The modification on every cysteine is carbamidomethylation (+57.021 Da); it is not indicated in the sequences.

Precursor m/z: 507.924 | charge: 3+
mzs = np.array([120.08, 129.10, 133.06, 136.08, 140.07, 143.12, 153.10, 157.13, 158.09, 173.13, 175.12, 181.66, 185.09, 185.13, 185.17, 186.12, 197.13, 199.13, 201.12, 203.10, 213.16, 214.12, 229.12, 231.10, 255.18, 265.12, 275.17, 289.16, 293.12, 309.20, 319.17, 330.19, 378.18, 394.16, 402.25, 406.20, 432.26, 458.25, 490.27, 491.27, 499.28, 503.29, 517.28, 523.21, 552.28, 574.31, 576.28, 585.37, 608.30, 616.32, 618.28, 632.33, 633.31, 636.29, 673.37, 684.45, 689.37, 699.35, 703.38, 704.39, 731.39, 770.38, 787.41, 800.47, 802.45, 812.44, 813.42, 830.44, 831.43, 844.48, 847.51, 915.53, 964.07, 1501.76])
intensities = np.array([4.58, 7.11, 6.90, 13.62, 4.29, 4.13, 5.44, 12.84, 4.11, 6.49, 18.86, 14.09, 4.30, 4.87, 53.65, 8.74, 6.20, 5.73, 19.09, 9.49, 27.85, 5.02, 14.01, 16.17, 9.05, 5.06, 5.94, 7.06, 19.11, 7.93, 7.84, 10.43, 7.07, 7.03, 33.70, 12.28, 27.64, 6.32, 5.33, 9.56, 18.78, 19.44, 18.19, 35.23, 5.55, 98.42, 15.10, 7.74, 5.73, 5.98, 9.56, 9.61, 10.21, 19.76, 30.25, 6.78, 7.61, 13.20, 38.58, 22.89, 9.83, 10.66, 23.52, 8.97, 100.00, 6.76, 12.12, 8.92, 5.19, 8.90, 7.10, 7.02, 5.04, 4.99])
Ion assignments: 175.12 -> y1 +R; 289.16 -> y2 +N; 402.25 -> y3 +I; 517.28 -> y4 +D; 574.31 -> y5 +G; 673.37 -> y6 +V; 787.41 -> y7 +N; 231.10 -> b2 +TE; 394.16 -> b3 +Y; 523.21 -> b4 +E; 636.29 -> b5 +I; 158.09 -> y1-NH3; 770.38 -> y7-NH3; 618.28 -> b5-H2O; 203.10 -> a2; 608.30 -> a5; 406.20 -> YEI internal; 136.08 -> Imm-Y
Sequence: TEYEIVNVGDINR (99%)
Molecular formula: C65H104N18O24; Protein match: Large ribosomal subunit protein uL15 (rplO, P9WHD7); Taxon: Mycobacterium tuberculosis; Neutral mass: 1520.750 Da
Further peaks fit a co-eluting peptide: VIVEAAISGR [z=2] - 213.16 -> b2; 319.17 -> y3; 432.26 -> y4; 503.29 -> y5; 703.38 -> y7; 802.45 -> y8; 915.53 -> y9

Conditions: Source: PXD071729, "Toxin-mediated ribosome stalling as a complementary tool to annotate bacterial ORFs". This one is from Mycobacterium tuberculosis H37Rv. For digestion, trypsin was used. Note that the instrument was Orbitrap Eclipse.